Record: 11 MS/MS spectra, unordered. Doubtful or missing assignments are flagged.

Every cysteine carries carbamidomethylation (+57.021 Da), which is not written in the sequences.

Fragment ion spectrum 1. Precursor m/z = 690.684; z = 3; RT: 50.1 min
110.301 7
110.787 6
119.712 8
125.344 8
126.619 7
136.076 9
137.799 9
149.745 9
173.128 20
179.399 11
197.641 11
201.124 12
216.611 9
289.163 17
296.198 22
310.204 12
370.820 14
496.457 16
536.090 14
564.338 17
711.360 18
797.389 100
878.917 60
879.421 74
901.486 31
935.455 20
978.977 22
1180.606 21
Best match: LSIYGDLEFMNEQKLNR
Chance of being right: 90%
Other contenders: none
Modified residues: none
Observed mass: 2069.030 Da
Matched peaks: 289.163 -> y(2) | 901.486 -> y(7) | 711.360 -> y(11)(2+) | 797.389 -> y(13)(2+) | 878.917 -> y(14)(2+) | 935.455 -> y(15)(2+) | 978.977 -> y(16)(2+) | 201.124 -> b(2) | 296.198 -> b(3)-H2O | 173.128 -> a(2) | 136.076 -> Imm-Y | 879.421 -> y(14)(2+) 13C

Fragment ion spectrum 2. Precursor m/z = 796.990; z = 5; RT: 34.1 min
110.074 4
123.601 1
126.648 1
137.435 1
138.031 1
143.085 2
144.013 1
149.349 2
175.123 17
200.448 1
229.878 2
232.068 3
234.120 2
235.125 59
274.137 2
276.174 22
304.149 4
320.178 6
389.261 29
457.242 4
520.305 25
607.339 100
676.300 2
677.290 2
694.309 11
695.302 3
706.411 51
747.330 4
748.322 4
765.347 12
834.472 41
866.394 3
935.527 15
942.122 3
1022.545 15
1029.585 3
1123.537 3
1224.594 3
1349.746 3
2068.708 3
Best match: (+42.01)-RWHLQGVLGWNPKYRHPSGGSNGATCSTQVSMLTR
Chance of being right: 60%
Other contenders: something else (40%)
Observed mass: 3979.914 Da
Matched peaks: 1022.545 -> y(9) | 110.074 -> Imm-H

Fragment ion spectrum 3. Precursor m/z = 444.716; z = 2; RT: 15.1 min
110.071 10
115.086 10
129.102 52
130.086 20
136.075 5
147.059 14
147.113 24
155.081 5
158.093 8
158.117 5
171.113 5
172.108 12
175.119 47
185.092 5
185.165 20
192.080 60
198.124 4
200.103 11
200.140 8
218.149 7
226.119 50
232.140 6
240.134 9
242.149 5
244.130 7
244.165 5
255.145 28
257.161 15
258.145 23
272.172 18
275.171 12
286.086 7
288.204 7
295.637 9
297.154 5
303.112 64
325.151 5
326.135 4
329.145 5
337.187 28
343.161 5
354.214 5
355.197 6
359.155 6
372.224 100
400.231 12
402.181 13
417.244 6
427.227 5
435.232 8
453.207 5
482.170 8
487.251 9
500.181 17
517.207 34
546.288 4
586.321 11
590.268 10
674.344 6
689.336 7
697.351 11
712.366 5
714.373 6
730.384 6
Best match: (+43.01)-MQVDPQK
Chance of being right: 99%
Other contenders: none
Modified residues: carbamylation on the N-terminus
Observed mass: 887.417 Da
Matched peaks: 147.113 -> y(1) | 275.171 -> y(2) | 372.224 -> y(3) | 487.251 -> y(4) | 244.130 -> y(4)(2+) | 586.321 -> y(5) | 714.373 -> y(6) | 303.112 -> b(2) | 402.181 -> b(3) | 517.207 -> b(4) | 129.102 -> y(1)-H2O | 130.086 -> y(1)-NH3 | 257.161 -> y(2)-H2O | 258.145 -> y(2)-NH3 | 354.214 -> y(3)-H2O | 355.197 -> y(3)-NH3 | 697.351 -> y(6)-NH3 | 286.086 -> b(2)-NH3 | 500.181 -> b(4)-NH3 | 147.059 -> a(1) | 343.161 -> internal QVD

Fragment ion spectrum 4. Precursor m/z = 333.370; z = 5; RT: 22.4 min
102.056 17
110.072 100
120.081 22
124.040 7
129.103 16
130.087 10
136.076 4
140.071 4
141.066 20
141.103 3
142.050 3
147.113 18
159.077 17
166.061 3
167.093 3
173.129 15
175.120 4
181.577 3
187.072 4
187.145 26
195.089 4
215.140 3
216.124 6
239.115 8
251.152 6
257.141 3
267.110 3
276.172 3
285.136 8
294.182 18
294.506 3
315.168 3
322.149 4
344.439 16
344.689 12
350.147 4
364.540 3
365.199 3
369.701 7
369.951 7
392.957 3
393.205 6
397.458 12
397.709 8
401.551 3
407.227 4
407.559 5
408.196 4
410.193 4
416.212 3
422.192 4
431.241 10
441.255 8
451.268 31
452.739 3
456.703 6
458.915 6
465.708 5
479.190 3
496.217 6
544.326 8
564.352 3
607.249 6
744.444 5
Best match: GETHEQ(+0.98)VHSILHFK
Chance of being right: 80%
Other contenders: GETHEQVHSILHFK at M+1 (20%)
A deamidated peptide is hard to tell from a heavier isotope of the unmodified one.
Observed mass: 1661.814 Da
Matched peaks (first sequence): 147.113 -> y(1) | 294.182 -> y(2) | 431.241 -> y(3) | 216.124 -> y(3)(2+) | 544.326 -> y(4) | 744.444 -> y(6) | 441.255 -> y(7)(2+) | 294.506 -> y(7)(3+) | 187.072 -> b(2) | 129.103 -> y(1)-H2O | 130.087 -> y(1)-NH3 | 276.172 -> y(2)-H2O | 159.077 -> a(2) | 451.268 -> internal HSIL | 102.056 -> Imm-E | 110.072 -> Imm-H | 120.081 -> Imm-F

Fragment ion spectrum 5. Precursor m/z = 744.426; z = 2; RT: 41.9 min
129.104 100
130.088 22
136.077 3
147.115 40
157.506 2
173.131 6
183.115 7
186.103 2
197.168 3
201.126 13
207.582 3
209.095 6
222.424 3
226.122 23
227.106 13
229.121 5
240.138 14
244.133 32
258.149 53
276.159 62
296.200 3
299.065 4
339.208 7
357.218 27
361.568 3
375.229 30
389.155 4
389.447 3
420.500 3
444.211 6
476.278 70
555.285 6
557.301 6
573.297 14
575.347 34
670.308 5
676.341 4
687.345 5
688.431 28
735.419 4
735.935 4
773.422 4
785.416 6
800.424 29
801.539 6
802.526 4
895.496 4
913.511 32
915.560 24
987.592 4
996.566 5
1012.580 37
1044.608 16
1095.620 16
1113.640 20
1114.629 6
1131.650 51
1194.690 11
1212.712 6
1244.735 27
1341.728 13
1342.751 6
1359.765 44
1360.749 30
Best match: KDLSENLLVTVEK
Chance of being right: 99%
Other contenders: none
Modified residues: none
Observed mass: 1486.837 Da
Matched peaks: 147.115 -> y(1) | 276.159 -> y(2) | 375.229 -> y(3) | 476.278 -> y(4) | 575.347 -> y(5) | 688.431 -> y(6) | 915.560 -> y(8) | 1044.608 -> y(9) | 1131.650 -> y(10) | 1244.735 -> y(11) | 1359.765 -> y(12) | 244.133 -> b(2) | 357.218 -> b(3) | 573.297 -> b(5) | 687.345 -> b(6) | 800.424 -> b(7) | 913.511 -> b(8) | 1012.580 -> b(9) | 1113.640 -> b(10) | 129.104 -> y(1)-H2O | 130.088 -> y(1)-NH3 | 258.149 -> y(2)-H2O | 226.122 -> b(2)-H2O | 227.106 -> b(2)-NH3 | 339.208 -> b(3)-H2O | 555.285 -> b(5)-H2O | 670.308 -> b(6)-NH3 | 895.496 -> b(8)-H2O | 1095.620 -> b(10)-H2O | 1194.690 -> b(11)-H2O | 735.419 -> parent-H2O(2+) | 173.131 -> internal LS-CO | 183.115 -> internal LS-H2O | 201.126 -> internal LS | 229.121 -> internal DL | 444.211 -> internal LSEN

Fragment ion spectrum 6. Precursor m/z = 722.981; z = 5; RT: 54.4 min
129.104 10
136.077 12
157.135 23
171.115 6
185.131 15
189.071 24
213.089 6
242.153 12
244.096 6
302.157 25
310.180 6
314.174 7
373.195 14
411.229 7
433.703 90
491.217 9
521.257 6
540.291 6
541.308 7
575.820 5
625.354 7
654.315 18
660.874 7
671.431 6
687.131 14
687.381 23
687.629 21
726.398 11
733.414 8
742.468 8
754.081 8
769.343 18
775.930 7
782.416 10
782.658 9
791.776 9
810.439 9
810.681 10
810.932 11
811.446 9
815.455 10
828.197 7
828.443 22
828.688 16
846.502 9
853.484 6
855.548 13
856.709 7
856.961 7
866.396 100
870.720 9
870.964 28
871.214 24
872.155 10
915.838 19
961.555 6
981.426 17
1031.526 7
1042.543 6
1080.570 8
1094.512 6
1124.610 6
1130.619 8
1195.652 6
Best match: MGLALSSLNKHVEAVAYYKKALELDPDNETYK
Chance of being right: 90%
Other contenders: none
Modified residues: none
Observed mass: 3609.869 Da
Matched peaks: 310.180 -> y(2) | 411.229 -> y(3) | 654.315 -> y(5) | 769.343 -> y(6) | 866.396 -> y(7) | 433.703 -> y(7)(2+) | 981.426 -> y(8) | 491.217 -> y(8)(2+) | 1094.512 -> y(9) | 1042.543 -> y(27)(3+) | 189.071 -> b(2) | 302.157 -> b(3) | 373.195 -> b(4) | 726.398 -> b(14)(2+) | 775.930 -> b(15)(2+) | 811.446 -> b(16)(2+) | 541.308 -> b(16)(3+) | 915.838 -> b(25)(3+) | 129.104 -> y(1)-H2O | 157.135 -> internal LA-CO | 171.115 -> internal GL | 185.131 -> internal LA | 213.089 -> internal DP | 242.153 -> internal GLA | 244.096 -> internal NE | 314.174 -> internal ALE | 136.077 -> Imm-Y

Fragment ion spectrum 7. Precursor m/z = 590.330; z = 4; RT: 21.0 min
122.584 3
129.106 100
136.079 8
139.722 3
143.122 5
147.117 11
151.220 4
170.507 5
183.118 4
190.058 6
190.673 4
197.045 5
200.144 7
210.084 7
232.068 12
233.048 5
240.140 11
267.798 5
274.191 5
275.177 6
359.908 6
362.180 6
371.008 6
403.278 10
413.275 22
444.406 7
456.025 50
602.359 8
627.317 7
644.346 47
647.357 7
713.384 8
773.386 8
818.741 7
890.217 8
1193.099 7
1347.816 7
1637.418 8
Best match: (+43.01)-LHEELCILKRSYEKLQKK
Chance of being right: 60%
Other contenders: something else (40%)
Observed mass: 2357.291 Da
Matched peaks: nothing assigned

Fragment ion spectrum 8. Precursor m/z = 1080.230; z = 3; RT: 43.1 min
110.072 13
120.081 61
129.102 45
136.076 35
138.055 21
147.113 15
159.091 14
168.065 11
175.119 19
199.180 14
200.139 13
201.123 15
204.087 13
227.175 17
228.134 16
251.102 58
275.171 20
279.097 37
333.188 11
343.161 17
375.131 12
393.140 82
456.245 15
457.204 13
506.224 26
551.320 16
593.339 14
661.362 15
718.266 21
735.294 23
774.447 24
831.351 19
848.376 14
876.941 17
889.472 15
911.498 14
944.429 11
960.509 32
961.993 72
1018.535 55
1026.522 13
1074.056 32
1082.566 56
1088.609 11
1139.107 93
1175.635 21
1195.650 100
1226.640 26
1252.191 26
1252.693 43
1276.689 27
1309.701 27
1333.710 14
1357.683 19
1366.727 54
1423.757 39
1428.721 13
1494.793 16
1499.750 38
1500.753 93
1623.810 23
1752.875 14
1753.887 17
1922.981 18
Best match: DYNLNDILLQLGIEEAFTSKADLSGITGAR at M+1
Chance of being right: 90%
Other contenders: none
Modified residues: none
Observed mass: 3237.668 Da (M+1 peak)
Matched peaks: 175.119 -> y(1) | 661.362 -> y(7) | 774.447 -> y(8) | 889.472 -> y(9) | 960.509 -> y(10) | 1088.609 -> y(11) | 1175.635 -> y(12) | 1276.689 -> y(13) | 1423.757 -> y(14) | 1494.793 -> y(15) | 1752.875 -> y(17) | 876.941 -> y(17)(2+) | 1922.981 -> y(19) | 961.993 -> y(19)(2+) | 1018.535 -> y(20)(2+) | 1082.566 -> y(21)(2+) | 1139.107 -> y(22)(2+) | 1195.650 -> y(23)(2+) | 1252.191 -> y(24)(2+) | 1309.701 -> y(25)(2+) | 1366.727 -> y(26)(2+) | 279.097 -> b(2) | 393.140 -> b(3) | 506.224 -> b(4) | 735.294 -> b(6) | 848.376 -> b(7) | 1074.056 -> y(21)-NH3(2+) | 375.131 -> b(3)-H2O | 718.266 -> b(6)-NH3 | 831.351 -> b(7)-NH3 | 944.429 -> b(8)-NH3 | 251.102 -> a(2) | 199.180 -> internal IL-CO | 200.139 -> internal KA | 201.123 -> internal LS | 227.175 -> internal IL | 228.134 -> internal NL | 343.161 -> internal LND | 456.245 -> internal LNDI | 457.204 -> internal NLND | 120.081 -> Imm-F | 136.076 -> Imm-Y | 1252.693 -> y(24)(2+) 13C | 1753.887 -> y(17) 13C

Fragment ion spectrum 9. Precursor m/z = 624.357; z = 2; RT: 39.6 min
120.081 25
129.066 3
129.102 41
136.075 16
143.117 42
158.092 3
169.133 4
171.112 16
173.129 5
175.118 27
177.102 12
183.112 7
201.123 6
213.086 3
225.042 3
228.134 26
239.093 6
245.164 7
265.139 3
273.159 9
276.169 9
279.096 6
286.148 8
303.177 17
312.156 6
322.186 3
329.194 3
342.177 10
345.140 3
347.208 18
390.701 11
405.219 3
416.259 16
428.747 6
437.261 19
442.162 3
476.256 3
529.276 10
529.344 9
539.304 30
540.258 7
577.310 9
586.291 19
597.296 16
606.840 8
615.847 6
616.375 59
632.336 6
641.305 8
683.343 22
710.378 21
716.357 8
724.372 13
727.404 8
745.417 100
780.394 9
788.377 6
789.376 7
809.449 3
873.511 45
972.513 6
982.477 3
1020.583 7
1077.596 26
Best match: GIGFKESILQR
Chance of being right: 99%
Other contenders: none
Modified residues: none
Observed mass: 1246.699 Da
Matched peaks: 175.118 -> y(1) | 303.177 -> y(2) | 416.259 -> y(3) | 529.344 -> y(4) | 616.375 -> y(5) | 745.417 -> y(6) | 873.511 -> y(7) | 437.261 -> y(7)(2+) | 1020.583 -> y(8) | 1077.596 -> y(9) | 539.304 -> y(9)(2+) | 171.112 -> b(2) | 228.134 -> b(3) | 632.336 -> b(6) | 158.092 -> y(1)-NH3 | 286.148 -> y(2)-NH3 | 727.404 -> y(6)-H2O | 428.747 -> y(7)-NH3(2+) | 143.117 -> a(2) | 615.847 -> parent-NH3(2+) | 173.129 -> internal SI-CO | 183.112 -> internal SI-H2O | 201.123 -> internal SI | 276.169 -> internal FK | 120.081 -> Imm-F

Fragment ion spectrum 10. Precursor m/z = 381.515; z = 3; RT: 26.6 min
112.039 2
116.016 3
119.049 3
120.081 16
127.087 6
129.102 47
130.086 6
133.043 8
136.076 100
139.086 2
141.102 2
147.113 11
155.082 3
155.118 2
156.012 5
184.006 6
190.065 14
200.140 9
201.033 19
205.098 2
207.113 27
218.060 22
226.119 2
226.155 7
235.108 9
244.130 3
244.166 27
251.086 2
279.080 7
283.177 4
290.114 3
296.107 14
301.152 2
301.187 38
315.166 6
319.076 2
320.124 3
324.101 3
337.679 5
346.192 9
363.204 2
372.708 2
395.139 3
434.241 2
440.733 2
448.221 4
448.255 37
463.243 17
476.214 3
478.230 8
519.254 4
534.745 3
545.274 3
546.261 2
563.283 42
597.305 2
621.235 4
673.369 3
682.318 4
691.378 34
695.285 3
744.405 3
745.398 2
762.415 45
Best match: GCYAKN(+0.98)FGPK
Chance of being right: 99%
Other contenders: none
Modified residues: deamidation on N6
Observed mass: 1141.523 Da
Matched peaks: 147.113 -> y(1) | 244.166 -> y(2) | 301.187 -> y(3) | 448.255 -> y(4) | 563.283 -> y(5) | 691.378 -> y(6) | 346.192 -> y(6)(2+) | 762.415 -> y(7) | 463.243 -> y(8)(2+) | 218.060 -> b(2) | 695.285 -> b(6) | 129.102 -> y(1)-H2O | 130.086 -> y(1)-NH3 | 226.155 -> y(2)-H2O | 283.177 -> y(3)-H2O | 546.261 -> y(5)-NH3 | 337.679 -> y(6)-NH3(2+) | 534.745 -> y(9)-NH3(2+) | 190.065 -> a(2) | 127.087 -> internal GP-CO | 155.082 -> internal GP | 200.140 -> internal AK | 205.098 -> internal FG | 207.113 -> internal YA-CO | 235.108 -> internal YA | 244.130 -> internal KN(+0.98) | 296.107 -> internal CY-CO | 315.166 -> internal AKN(+0.98) | 320.124 -> internal N(+0.98)FG | 324.101 -> internal CY | 363.204 -> internal YAK | 395.139 -> internal CYA | 448.221 -> internal KN(+0.98)FG | 478.230 -> internal YAKN(+0.98) | 120.081 -> Imm-F | 133.043 -> Imm-C(cam) | 136.076 -> Imm-Y

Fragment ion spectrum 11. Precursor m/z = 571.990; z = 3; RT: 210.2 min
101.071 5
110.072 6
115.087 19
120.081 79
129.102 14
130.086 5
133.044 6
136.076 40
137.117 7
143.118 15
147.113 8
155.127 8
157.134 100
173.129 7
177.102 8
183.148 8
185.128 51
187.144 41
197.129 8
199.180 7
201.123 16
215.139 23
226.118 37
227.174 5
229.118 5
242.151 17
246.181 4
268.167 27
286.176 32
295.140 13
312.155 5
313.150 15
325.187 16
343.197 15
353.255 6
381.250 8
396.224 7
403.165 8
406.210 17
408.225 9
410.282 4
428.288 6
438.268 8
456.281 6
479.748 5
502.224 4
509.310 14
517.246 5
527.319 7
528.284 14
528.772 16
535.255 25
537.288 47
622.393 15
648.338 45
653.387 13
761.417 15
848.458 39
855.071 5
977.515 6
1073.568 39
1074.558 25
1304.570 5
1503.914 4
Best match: AITIAGIPQSIIECVK at M+1
Chance of being right: 90%
Other contenders: none
Modified residues: only the fixed ones
Observed mass: 1712.948 Da (M+1 peak)
Matched peaks: 147.113 -> y(1) | 246.181 -> y(2) | 406.210 -> y(3) | 535.255 -> y(4) | 648.338 -> y(5) | 761.417 -> y(6) | 848.458 -> y(7) | 1073.568 -> y(9) | 537.288 -> y(9)(2+) | 185.128 -> b(2) | 286.176 -> b(3) | 527.319 -> b(6) | 129.102 -> y(1)-H2O | 130.086 -> y(1)-NH3 | 517.246 -> y(4)-H2O | 528.284 -> y(9)-H2O(2+) | 528.772 -> y(9)-NH3(2+) | 268.167 -> b(3)-H2O | 381.250 -> b(4)-H2O | 509.310 -> b(6)-H2O | 622.393 -> b(7)-H2O | 157.134 -> a(2) | 173.129 -> internal SI-CO | 187.144 -> internal IT-CO | 197.129 -> internal IT-H2O | 199.180 -> internal II-CO | 201.123 -> internal SI | 215.139 -> internal IT | 226.118 -> internal PQ | 227.174 -> internal II | 242.151 -> internal IAG | 295.140 -> internal PQS-H2O | 313.150 -> internal PQS | 343.197 -> internal TIAG | 396.224 -> internal GIPQ | 403.165 -> internal IEC | 101.071 -> Imm-Q | 133.044 -> Imm-C(cam)

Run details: Sample organism: Homo sapiens. Digestion of the proteins employed trypsin. Fragmentation used: HCD.